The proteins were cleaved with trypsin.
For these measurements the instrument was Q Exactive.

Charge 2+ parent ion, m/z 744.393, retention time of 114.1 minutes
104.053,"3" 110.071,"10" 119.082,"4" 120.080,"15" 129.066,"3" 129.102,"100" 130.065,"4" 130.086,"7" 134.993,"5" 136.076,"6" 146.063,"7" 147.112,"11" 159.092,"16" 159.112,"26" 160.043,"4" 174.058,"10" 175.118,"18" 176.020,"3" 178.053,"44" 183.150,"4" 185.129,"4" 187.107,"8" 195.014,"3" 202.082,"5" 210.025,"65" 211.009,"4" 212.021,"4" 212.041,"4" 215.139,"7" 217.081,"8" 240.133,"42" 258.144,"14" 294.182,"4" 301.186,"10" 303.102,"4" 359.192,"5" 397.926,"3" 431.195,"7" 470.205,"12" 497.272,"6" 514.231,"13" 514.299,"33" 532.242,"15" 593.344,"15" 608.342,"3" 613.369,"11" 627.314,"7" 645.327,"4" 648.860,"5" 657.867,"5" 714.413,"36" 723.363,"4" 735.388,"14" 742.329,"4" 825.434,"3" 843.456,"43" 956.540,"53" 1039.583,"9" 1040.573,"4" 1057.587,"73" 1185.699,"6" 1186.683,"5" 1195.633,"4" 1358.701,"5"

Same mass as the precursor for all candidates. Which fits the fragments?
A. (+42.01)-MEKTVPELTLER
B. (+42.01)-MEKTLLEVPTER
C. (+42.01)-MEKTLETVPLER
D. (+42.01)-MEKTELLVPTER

Option C. Tally of matched b and y ions: 10 for A, 12 for B, 14 for C and 11 for D.

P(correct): 0.99
Peaks accounted for: imm M at 104.053, a1 at 146.063, b1 at 174.058, y1 at 175.118, int. TL at 215.139, int. EK-H2O at 240.133, int. EK at 258.144, b2 at 303.102, int. EKT at 359.192, b3 at 431.195, y4-NH3 at 497.272, b4-H2O at 514.231, y4 at 514.299, b4 at 532.242, y10^2+ at 593.344, y5 at 613.369, b5-H2O at 627.314, b5 at 645.327, y11-H2O^2+ at 648.860, y11^2+ at 657.867, y6 at 714.413, precursor-H2O^2+ at 735.388, y7 at 843.456, y8 at 956.540, y9-H2O at 1039.583, y9 at 1057.587